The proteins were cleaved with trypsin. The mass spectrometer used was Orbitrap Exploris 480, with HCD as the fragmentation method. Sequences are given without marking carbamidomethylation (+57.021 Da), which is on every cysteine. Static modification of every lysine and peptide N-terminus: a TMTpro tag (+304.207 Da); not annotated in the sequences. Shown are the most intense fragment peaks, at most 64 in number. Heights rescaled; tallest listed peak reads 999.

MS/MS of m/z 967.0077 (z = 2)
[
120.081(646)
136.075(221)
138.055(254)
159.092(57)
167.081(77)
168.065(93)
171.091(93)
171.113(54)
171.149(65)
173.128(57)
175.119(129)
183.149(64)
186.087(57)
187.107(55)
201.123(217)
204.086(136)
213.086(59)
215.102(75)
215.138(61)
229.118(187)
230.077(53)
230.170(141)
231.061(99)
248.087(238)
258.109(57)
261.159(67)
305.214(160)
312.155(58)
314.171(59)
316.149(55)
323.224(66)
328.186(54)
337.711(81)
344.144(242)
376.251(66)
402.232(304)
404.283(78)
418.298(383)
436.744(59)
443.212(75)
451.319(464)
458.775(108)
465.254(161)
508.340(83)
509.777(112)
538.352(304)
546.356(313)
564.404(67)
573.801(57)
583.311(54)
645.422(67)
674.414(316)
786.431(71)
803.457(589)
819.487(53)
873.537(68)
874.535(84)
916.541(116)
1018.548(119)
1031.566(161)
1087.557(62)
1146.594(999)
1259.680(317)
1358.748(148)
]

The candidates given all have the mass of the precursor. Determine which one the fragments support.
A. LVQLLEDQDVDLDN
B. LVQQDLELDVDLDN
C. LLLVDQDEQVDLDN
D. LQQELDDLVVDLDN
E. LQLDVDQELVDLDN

Selected: D, LQQELDDLVVDLDN. The counts of b and y ions that match are 4 for A, 4 for B, 3 for C, 10 for D and 5 for E.

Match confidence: confident
Labelled peaks: 248.087: y2; 418.298: b1; 546.356: b2; 674.414: b3; 803.457: b4; 916.541: b5; 1031.566: b6; 1146.594: b7; 1259.680: b8; 1358.748: b9; 230.077: y2-H2O; 231.061: y2-NH3; 344.144: y3-NH3; 786.431: b4-NH3; 187.107: VD-CO internal; 201.123: LD-CO internal; 215.102: VD internal; 229.118: LD internal; 258.109: QE internal; 314.171: VVD internal; 328.186: DLV internal; 443.212: DDLV internal; 305.214: tag ion